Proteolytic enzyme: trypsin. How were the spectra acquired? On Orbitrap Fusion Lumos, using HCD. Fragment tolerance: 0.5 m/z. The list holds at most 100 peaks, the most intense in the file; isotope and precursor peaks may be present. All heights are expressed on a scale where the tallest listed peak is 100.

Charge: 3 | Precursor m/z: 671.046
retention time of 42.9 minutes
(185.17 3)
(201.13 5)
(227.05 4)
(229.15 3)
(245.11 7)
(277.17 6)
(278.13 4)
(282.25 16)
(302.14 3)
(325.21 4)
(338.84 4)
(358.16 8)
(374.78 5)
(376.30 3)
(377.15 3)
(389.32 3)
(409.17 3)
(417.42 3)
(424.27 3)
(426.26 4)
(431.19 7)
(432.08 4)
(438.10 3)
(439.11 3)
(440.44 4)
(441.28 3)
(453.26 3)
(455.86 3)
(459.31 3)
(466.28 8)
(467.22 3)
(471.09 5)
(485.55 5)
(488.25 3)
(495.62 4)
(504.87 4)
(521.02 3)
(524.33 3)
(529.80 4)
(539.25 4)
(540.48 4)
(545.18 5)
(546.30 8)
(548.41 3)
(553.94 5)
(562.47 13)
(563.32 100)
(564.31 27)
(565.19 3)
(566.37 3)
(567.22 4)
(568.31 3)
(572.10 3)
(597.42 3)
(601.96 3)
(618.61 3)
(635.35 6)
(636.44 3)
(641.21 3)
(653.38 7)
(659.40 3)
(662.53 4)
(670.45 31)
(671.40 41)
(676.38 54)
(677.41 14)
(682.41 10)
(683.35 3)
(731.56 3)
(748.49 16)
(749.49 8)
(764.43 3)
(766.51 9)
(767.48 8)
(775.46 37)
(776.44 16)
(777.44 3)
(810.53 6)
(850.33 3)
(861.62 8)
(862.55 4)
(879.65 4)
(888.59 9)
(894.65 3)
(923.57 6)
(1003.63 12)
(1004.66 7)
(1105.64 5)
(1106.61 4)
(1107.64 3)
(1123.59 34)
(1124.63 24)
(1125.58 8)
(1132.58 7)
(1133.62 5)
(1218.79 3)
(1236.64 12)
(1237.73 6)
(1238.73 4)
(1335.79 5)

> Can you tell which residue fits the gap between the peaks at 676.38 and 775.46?
The distance between the peaks is 99.08, which fits the residue mass of valine (V), 99.07.

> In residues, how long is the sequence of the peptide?
It contains 18 residues.

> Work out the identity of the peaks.
- 409.17: y3 +FSR
- 466.28: y4 +G
- 563.32: y5 +P
- 282.25: y5++
- 676.38: y6 +L
- 775.46: y7 +V
- 888.59: y8 +L
- 1003.63: y9 +D
- 1132.58: y10 +E
- 201.13: b2 +EA
- 539.25: b5 +LKP
- 653.38: b6 +N
- 766.51: b7 +L
- 879.65: b8 +L
- 504.87: b9++ +E
- 1123.59: b10 +D
- 562.47: b10++
- 1236.64: b11 +L
- 1335.79: b12 +V
- 245.11: y2-NH3
- 546.30: y5-NH3
- 424.27: b4-H2O
- 635.35: b6-H2O
- 748.49: b7-H2O
- 1105.64: b10-H2O
- 467.22: y4 13C
- 564.31: y5 13C
- 677.41: y6 13C
- 776.44: y7 13C
- 1004.66: y9 13C
- 1124.63: b10 13C
- 1133.62: y10 13C
- 1237.73: b11 13C

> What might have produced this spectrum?
EALKPNLLEDLVLPGFSR
Match confidence: 99%